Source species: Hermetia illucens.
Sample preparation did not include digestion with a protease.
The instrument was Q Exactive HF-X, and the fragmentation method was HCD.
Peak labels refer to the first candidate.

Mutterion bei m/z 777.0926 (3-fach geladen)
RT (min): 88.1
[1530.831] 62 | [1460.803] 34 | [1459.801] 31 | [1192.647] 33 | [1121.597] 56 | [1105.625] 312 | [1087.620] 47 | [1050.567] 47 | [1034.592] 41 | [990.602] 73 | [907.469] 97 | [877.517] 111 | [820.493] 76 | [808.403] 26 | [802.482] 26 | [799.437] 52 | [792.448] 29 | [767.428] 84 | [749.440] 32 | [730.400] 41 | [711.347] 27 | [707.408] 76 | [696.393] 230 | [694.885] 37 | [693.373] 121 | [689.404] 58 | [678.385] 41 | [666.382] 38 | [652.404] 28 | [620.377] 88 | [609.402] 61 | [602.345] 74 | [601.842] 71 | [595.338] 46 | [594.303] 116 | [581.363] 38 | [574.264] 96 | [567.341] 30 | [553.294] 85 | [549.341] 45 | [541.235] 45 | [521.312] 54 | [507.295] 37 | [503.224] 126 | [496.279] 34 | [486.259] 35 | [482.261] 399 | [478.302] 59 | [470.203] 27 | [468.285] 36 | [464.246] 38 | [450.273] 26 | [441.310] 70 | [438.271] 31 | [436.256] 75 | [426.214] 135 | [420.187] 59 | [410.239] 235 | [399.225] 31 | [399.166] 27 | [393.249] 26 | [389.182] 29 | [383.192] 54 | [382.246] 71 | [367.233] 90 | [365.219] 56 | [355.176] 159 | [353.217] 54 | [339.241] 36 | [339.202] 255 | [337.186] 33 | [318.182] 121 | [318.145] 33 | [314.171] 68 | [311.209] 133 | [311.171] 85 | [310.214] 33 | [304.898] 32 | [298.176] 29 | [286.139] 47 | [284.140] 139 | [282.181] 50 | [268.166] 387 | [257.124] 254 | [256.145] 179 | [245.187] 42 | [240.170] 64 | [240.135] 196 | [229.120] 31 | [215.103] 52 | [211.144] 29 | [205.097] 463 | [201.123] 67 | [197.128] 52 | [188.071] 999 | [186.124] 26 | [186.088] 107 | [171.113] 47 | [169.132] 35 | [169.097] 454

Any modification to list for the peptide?
None to report.

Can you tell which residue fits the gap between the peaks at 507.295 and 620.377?
The distance between the peaks is 113.082, which fits the residue mass of leucine or isoleucine (L/I), 113.084.

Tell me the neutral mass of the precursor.
Taking the proton mass 1.00728 off the m/z and then multiplying by 3 gives 2328.256 Da.

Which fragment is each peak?
205.097 y1 | 318.182 y2 | 799.437 y7 | 169.097 b2 | 240.135 b3 | 339.202 b4 | 410.239 b5 | 507.295 b6 | 620.377 b7 | 707.408 b8 | 820.493 b9 | 877.517 b10 | 990.602 b11 | 1105.625 b12 | 1459.801 b15 | 1530.831 b16 | 689.404 b8-H2O | 802.482 b9-H2O | 1087.620 b12-H2O | 311.209 a4 | 382.246 a5 | 268.166 internal PAV | 282.181 internal APL | 286.139 internal GLD | 298.176 internal PLS | 311.171 internal AAPA | 314.171 internal VVD | 355.176 internal PWA | 367.233 internal PAVV | 383.192 internal GLDP | 399.166 internal DPW | 399.225 internal LGLD | 426.214 internal PWAA | 436.256 internal PAVAP | 468.285 internal PLSLG | 470.203 internal DPWA | 482.261 internal PAVVD | 549.341 internal PAVAPL | 581.363 internal PLSLGL | 594.303 internal PWAAPA | 1460.803 b15 M+1

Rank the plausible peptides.
APAVAPLSLGLDPWAAPAVVDLW
Reliability: firm, 99%